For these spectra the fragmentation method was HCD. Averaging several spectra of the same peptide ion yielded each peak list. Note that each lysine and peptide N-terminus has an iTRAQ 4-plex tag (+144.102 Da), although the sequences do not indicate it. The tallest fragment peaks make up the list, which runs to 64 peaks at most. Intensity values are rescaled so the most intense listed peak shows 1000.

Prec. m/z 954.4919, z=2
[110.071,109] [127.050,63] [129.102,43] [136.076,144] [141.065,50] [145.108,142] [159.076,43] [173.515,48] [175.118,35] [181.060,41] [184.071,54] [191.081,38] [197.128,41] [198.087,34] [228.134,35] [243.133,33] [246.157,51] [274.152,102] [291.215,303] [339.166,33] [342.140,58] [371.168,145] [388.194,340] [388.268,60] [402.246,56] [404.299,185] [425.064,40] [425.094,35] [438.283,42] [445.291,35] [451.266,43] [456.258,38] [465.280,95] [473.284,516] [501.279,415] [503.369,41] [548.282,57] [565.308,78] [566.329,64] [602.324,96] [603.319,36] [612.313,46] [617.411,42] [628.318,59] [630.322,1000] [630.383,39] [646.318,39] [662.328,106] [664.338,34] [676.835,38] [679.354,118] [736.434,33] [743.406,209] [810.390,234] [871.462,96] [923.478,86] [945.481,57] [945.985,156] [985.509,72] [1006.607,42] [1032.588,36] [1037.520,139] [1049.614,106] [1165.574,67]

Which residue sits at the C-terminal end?
The residue is arginine (R).

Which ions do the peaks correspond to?
m/z 136.076: Imm-Y
m/z 145.108: tag ion
m/z 175.118: y1
m/z 228.134: internal NI
m/z 243.133: internal IE
m/z 246.157: a1
m/z 274.152: b1
m/z 371.168: b2-NH3
m/z 388.194: b2
m/z 451.266: y3
m/z 473.284: a3
m/z 501.279: b3
m/z 548.282: y4-NH3
m/z 565.308: y4
m/z 602.324: a4
m/z 603.319: a4 M+1
m/z 612.313: b4-H2O
m/z 630.322: b4
m/z 662.328: y5-NH3
m/z 679.354: y5
m/z 743.406: b5
m/z 810.390: y6
m/z 871.462: b6
m/z 923.478: y7
m/z 945.481: p-H2O^2
m/z 945.985: p-NH3^2
m/z 985.509: b7
m/z 1037.520: y8
m/z 1165.574: y9

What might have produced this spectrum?
ENIELQNIMNNYIR, 99%

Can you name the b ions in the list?
b1, b2, b3, b4, b5, b6 and b7.

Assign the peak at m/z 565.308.
The identity of the m/z 565.308 peak is y4: the last 4 residues (NYIR), charge 1+.

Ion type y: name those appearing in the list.
y1, y3, y4, y5, y6, y7, y8 and y9.